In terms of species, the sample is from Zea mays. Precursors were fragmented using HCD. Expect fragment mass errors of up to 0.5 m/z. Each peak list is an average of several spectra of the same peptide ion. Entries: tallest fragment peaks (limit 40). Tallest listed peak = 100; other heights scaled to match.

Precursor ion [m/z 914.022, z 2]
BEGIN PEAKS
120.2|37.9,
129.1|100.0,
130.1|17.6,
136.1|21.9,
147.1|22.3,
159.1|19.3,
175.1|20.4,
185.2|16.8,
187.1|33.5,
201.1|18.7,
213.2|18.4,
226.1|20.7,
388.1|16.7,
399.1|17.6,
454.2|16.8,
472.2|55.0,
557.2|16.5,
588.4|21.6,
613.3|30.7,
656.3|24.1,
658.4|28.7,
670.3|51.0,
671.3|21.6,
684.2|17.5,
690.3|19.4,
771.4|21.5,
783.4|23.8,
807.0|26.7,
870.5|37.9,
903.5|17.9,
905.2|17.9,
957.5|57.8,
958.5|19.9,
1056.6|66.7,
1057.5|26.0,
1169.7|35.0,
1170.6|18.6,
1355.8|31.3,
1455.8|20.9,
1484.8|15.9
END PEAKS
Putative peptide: TLKEWIVSSLGPQAVAK
Estimated confidence: 99%
Modifications: none; Molecular formula: C84H139N21O24; Monoisotopic mass: 1826.0302 Da; Matched intensity: 75%; Backbone bonds with an ion: 12 of 16; From protein: Glucose-6-phosphate isomerase, cytosolic (PHI1, P49105); Position in protein: 226-242; Species: Zea mays; Order taken from the database: T1-L2, A14-A16
Assigned peaks: 129.1 is y1-18, 147.1 is y1, 159.1 is imm W, 187.1 is a2, 201.1 is y2-17, 388.1 is y4, 454.2 is b4-18, 472.2 is b4, 613.3 is y6, 656.3 is b12^2, 658.4 is b5, 670.3 is y7, 671.3 is y7 iso1, 771.4 is b6, 783.4 is y8, 807.0 is y15^2, 870.5 is y9 or b7, 905.2 is precursor-18^2, 957.5 is y10, 958.5 is y10 iso1, 1056.6 is y11, 1057.5 is y11 iso1, 1169.7 is y12, 1170.6 is y12 iso1, 1355.8 is y13, 1484.8 is y14